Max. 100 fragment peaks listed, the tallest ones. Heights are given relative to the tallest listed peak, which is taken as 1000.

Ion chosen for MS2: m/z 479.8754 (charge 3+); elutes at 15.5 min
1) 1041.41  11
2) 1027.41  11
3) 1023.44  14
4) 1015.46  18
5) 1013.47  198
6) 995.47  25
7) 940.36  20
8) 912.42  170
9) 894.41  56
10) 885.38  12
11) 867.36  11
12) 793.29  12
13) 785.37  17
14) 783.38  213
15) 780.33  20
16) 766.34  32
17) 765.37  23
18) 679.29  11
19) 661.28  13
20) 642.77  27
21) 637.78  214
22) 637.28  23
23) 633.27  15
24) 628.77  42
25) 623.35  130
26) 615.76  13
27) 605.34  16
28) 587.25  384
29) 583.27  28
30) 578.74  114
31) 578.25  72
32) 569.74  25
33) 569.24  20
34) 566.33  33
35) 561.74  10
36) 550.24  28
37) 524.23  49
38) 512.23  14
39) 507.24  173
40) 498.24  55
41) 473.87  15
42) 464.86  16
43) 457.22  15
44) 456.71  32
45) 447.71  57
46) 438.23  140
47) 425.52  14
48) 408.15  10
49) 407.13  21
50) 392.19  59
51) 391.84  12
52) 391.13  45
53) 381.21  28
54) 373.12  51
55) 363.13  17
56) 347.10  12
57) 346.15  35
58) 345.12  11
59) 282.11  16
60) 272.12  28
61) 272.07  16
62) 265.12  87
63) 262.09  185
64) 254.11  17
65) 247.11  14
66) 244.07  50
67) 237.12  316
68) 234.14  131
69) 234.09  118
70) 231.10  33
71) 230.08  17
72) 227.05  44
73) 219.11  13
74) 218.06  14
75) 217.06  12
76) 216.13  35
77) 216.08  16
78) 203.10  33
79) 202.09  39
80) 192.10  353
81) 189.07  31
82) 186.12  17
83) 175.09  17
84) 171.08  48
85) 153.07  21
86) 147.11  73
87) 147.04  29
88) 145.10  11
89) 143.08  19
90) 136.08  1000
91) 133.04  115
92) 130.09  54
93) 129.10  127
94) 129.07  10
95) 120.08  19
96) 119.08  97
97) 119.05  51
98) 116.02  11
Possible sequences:
1. YTC(+57.02)TEC(+57.02)GKGFSK	99%
Chemical formula: C60H92N16O21S2
Theoretical neutral mass: 1436.6064 Da
Bond coverage: 11 of 11
Stretches of unproven order: none
Marked peaks: 120.08 = imm. F, 129.10 = y1-H2O, 130.09 = y1-NH3, 133.04 = imm. C(cam), 136.08 = imm. Y, 147.11 = y1, 186.12 = internal-GK, 203.10 = internal-TE-CO, 216.13 = y2-H2O, 218.06 = internal-C(+57.02)G, 231.10 = internal-TE, 234.09 = internal-TC(+57.02)-CO, 234.14 = y2, 237.12 = a2, 244.07 = internal-TC(+57.02)-H2O, 247.11 = b2-H2O, 262.09 = internal-TC(+57.02), 265.12 = b2, 345.12 = internal-TC(+57.02)T-H2O, 346.15 = internal-C(+57.02)GK, 347.10 = internal-EC(+57.02)G, 363.13 = internal-TC(+57.02)T, 373.12 = internal-C(+57.02)TE-H2O, 381.21 = y3, 391.13 = internal-C(+57.02)TE, 391.84 = y10(3+), 392.19 = y7(2+), 407.13 = b3-H2O, 425.52 = y11(3+), 438.23 = y4, 447.71 = y8-H2O(2+), 456.71 = y8(2+), 473.87 = p-H2O(3+), 498.24 = y9-H2O(2+), 507.24 = y9(2+), 566.33 = y5, 578.25 = y10-H2O(2+), 578.74 = y10-NH3(2+), 587.25 = y10(2+), 605.34 = y6-H2O, 623.35 = y6, 628.77 = y11-H2O(2+), 637.78 = y11(2+), 765.37 = y7-H2O, 783.38 = y7, 894.41 = y8-H2O, 912.42 = y8, 995.47 = y9-H2O, 1013.47 = y9

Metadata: The sample: run type: standard. The technique used to fragment the peptides was HCD. Source: synthetic peptides.